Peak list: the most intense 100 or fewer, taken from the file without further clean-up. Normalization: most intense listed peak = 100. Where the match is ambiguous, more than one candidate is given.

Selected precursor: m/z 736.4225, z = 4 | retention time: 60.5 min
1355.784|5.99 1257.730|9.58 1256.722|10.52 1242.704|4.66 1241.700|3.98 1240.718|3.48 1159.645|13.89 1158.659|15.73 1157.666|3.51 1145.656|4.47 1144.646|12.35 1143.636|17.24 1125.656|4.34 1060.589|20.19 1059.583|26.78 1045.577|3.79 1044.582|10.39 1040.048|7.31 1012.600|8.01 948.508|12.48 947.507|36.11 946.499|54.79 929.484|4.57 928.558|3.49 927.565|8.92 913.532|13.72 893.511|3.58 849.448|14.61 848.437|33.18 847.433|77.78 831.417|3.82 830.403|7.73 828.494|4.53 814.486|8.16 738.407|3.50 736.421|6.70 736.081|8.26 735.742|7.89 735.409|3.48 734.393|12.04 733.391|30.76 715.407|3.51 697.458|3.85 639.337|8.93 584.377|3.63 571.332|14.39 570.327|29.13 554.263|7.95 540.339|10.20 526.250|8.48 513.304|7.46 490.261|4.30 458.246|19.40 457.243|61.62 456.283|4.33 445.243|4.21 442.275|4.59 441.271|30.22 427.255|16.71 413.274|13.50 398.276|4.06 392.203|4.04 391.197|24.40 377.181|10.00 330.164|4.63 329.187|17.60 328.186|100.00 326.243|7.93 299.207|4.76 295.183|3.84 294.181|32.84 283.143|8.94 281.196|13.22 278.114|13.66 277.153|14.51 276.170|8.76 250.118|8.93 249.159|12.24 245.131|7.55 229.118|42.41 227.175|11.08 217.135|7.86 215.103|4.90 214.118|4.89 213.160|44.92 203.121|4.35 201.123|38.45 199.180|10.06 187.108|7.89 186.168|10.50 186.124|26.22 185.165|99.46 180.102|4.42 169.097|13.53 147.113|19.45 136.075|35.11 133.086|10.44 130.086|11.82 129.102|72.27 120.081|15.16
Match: GKIVDLVSELKKDVLM[Oxidation]VLVNYIYFK [very strong]
Mods: oxidation on M16; Calculated monoisotopic mass: 2941.6602 Da; Explained intensity: 62%; Protein: Kallistatin (SERPINA4, P29622); Residues: 192-216; Measured neutral mass: 2941.661 Da
Assigned peaks: imm. F (120.081) | y1-H2O (129.102) | y1-NH3 (130.086) | imm. Y (136.075) | y1 (147.113) | b2-NH3 (169.097) | b2 (186.124) | y2-H2O (276.170) | y2-NH3 (277.153) | b3-H2O (281.196) | y2 (294.181) | y2 isotope (295.183) | b3 (299.207) | IVD internal (328.186) | IVD internal isotope (329.187) | SEL internal (330.164) | VNY internal (377.181) | NYI internal (391.197) | NYI internal isotope (392.203) | b4 (398.276) | VDLV internal (427.255) | IVDL internal (441.271) | IVDL internal isotope (442.275) | KIVD internal (456.283) | y3 (457.243) | y3 isotope (458.246) | b5 (513.304) | NYIY internal (554.263) | y4 (570.327) | y4 isotope (571.332) | y5 (733.391) | y5 isotope (734.393) | parent 4+ (736.421) | y6-NH3 (830.403) | y6 (847.433) | y6 isotope (848.437) | y6 2nd isotope (849.448) | y7-NH3 (929.484) | y7 (946.499) | y7 isotope (947.507) | y7 2nd isotope (948.508) | y8 (1059.583) | y8 isotope (1060.589) | y9 (1158.659)

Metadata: Organism of origin: Homo sapiens. The digest was prepared with trypsin. Method used for fragmentation: HCD.